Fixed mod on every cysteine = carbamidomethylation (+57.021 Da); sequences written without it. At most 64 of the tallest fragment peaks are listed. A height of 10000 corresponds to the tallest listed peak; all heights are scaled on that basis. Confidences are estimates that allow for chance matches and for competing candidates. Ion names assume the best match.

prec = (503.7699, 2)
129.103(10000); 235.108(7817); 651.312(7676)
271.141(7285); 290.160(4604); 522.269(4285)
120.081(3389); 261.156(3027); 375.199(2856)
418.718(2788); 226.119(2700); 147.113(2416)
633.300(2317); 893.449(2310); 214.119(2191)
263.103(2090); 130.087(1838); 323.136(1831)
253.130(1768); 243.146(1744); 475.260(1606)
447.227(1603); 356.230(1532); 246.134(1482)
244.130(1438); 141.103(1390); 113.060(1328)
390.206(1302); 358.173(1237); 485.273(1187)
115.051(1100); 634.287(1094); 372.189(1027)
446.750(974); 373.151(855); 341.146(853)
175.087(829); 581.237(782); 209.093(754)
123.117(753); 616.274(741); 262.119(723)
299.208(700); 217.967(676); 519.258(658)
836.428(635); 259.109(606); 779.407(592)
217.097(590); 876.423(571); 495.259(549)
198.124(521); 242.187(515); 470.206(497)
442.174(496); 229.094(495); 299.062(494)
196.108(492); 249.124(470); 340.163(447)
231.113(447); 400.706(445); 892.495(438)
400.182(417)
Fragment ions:
mz,ion
129.103,y1-H2O+
651.312,y5+
522.269,y4+
120.081,Imm-F
261.156,y2+
375.199,y3+
147.113,y1+
633.300,y5-H2O+
893.449,y6+
130.087,y1-NH3+
243.146,y2-H2O+
447.227,y6++
356.230,b2+
244.130,y2-NH3+
358.173,y3-NH3+
485.273,b3+
634.287,y5-NH3+
519.258,int(K[+114.0429]EF)
876.423,y6-NH3+
495.259,prec-NH3++
First choice: LK[+114.0429]EFNNK, very strong
Modifications: a diglycine remnant of ubiquitin on K2; Elemental formula: C44H71N13O14; Calculated mass: 1005.5243 Da; Intensity explained: 46%; Bond coverage: 6 of 6; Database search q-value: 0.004; Precursor neutral mass: 1005.525 Da; Specificity: one end was not made by the enzyme; Order not shown by the fragments: none

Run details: Taxon: Homo sapiens. The study develops a data-independent acquisition workflow for antibody-enriched diGly (ubiquitin remnant) peptides and applies it to TNF signaling and the circadian ubiquitinome in human cell lines. Sample details: strain: U2OS; material: cells; treatment: MG132 (proteasome inhibitor); dose: 10 µM; time: 4 h; medium: DMEM with 10% fetal bovine serum; extract: diGly (K-ε-GG) antibody enrichment; fraction: pool P2. Proteolysis was carried out with trypsin. MS2 spectra: HCD, acquired on Q Exactive.